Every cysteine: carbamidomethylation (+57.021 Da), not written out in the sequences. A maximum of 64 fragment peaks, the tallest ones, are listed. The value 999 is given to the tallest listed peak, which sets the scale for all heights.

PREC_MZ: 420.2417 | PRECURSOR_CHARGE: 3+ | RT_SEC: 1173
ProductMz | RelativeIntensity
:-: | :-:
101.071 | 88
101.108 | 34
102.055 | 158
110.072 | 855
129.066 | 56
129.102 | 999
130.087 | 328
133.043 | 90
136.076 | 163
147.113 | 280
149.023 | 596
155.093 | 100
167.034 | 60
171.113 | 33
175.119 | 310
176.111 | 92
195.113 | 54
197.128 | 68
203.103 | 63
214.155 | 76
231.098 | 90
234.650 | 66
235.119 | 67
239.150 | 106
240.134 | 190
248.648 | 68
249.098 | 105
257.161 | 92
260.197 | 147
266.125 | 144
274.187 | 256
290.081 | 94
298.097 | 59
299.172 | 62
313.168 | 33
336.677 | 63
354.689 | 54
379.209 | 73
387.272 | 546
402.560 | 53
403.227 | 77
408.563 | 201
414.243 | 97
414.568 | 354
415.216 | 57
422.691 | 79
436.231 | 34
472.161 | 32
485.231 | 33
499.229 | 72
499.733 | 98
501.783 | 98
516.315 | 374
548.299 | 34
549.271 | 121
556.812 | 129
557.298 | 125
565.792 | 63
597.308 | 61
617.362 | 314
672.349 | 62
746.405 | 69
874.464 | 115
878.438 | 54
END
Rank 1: KQKGAETELVR (near certain, 99%)
Formula: C53H95N17O18
Precursor error: -0.7 ppm
Matched intensity: 37%
Taxon: Homo sapiens
Precursor neutral mass: 1257.703 Da
Marked peaks:
- 387.272: y3
- 516.315: y4
- 414.568: precursor-NH3^3+
- 617.362: y5
- 175.119: y1
- 274.187: y2
- 240.134: b2-NH3
- 102.055: imm E
- 556.812: y10-H2O^2+
- 557.298: y10-NH3^2+
- 874.464: y8
- 239.150: b2-H2O
- 501.783: y9^2+
- 414.243: precursor-H2O^3+
- 257.161: b2
- 101.071: imm Q
- 746.405: y6
- 248.648: b5-NH3^2+
- 101.108: a1
- 313.168: b6-NH3^2+

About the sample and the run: The sample was prepared from Homo sapiens. Experimental condition: strain: K562; material: nuclear fraction; extract: total protein; method: nanoLC-MS/MS Q Exactive Plus, data-dependent. Proteins were cut into peptides with trypsin. Which fragmentation method? HCD.